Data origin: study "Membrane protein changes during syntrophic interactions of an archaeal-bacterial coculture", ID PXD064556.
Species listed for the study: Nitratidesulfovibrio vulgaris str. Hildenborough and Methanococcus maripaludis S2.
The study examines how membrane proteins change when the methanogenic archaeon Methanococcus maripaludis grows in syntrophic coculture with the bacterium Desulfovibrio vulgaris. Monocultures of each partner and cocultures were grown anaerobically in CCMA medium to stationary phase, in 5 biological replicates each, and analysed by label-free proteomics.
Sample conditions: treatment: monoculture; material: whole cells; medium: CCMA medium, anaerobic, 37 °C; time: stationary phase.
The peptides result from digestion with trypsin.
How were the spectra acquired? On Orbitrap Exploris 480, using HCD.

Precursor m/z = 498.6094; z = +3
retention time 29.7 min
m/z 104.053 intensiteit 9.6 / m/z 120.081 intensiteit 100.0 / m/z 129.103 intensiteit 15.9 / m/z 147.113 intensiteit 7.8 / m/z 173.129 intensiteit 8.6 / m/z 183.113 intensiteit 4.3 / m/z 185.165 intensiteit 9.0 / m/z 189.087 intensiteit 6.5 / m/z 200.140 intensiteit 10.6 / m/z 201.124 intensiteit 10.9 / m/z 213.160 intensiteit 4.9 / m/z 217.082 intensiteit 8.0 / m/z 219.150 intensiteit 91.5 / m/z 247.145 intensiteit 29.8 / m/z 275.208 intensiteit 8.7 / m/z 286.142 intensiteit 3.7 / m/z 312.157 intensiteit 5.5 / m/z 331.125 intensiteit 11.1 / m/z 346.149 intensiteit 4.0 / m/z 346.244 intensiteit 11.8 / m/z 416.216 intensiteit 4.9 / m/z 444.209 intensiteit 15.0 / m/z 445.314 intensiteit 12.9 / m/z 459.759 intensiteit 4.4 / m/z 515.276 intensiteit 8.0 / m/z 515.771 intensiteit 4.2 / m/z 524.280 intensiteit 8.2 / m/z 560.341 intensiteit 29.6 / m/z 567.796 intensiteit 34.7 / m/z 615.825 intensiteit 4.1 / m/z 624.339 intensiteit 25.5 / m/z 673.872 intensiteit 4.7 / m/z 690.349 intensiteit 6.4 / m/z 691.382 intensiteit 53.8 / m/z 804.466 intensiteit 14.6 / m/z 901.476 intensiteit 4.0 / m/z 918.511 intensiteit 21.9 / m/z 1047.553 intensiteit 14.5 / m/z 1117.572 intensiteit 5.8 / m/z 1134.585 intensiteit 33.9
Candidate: FVISENIMDVAKK [50%]; FVISENLMDVAKK [50%]
Measured neutral mass: 1492.806 Da
Assignments, taking the likeliest candidate: 104.053 M immonium, 120.081 F immonium, 129.103 y1-H2O, 147.113 y1, 173.129 IS-CO internal, 183.113 IS-H2O internal, 185.165 VI-CO internal, 189.087 SE-CO internal, 200.140 AK internal, 201.124 IS internal, 213.160 VI internal, 217.082 SE internal, 219.150 a2, 247.145 b2, 275.208 y2, 286.142 DVA internal, 331.125 SEN internal, 346.244 y3, 444.209 ISEN internal, 445.314 y4, 459.759 y8++, 515.276 y9-H2O++, 515.771 y9-NH3++, 524.280 y9++, 560.341 y5, 567.796 y10++, 615.825 y11-NH3++, 624.339 y11++, 673.872 y12++, 690.349 b6, 691.382 y6, 804.466 y7, 901.476 y8-NH3, 918.511 y8, 1047.553 y9, 1134.585 y10